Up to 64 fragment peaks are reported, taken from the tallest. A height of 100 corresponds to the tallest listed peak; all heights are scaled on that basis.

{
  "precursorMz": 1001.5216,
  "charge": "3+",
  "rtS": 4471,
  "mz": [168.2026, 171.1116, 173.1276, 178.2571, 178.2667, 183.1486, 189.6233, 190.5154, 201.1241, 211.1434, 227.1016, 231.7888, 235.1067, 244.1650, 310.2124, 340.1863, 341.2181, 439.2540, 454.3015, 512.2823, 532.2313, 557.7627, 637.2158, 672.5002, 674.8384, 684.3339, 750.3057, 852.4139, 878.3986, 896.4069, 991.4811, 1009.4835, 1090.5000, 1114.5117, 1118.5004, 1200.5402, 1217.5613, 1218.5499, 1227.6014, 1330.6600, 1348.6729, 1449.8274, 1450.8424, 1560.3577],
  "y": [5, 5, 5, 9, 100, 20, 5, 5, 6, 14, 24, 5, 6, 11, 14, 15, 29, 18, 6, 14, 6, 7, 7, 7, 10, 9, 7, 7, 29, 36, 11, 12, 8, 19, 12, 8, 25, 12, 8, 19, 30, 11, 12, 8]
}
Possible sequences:
  TVHSEQAVFDIYYPTEQVTIQVLPPK, probability 90%
Modified residues: none
Formula: C139H212N32O42
Precursor mass error: -0.2 ppm
Bond coverage: 8 of 25
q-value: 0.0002
Protein: CD166 antigen (ALCAM, A0A2I3MN63)
Protein positions: 345-370
Neutral mass: 3001.543 Da
Order taken from the database: T1-V2, H3-V8, F9-D10, P14-V22, P25-K26
Annotation: 171.1116 y3++, 173.1276 a2, 201.1241 b2, 244.1650 y2, 341.2181 y3, 454.3015 y4, 557.7627 b10++, 852.4139 b8, 1114.5117 b10, 1227.6014 b11, 1449.8274 y13, 1450.8424 y13 isotope

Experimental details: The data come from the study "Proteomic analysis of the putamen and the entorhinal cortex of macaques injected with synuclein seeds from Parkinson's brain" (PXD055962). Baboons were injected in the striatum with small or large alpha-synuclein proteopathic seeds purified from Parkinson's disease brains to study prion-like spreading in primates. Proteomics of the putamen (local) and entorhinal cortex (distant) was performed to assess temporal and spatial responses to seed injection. The sample: organism: Papio (baboon). Enzymatic digestion was performed using trypsin. The mass spectrometer used was Orbitrap Fusion Lumos, with HCD as the fragmentation method.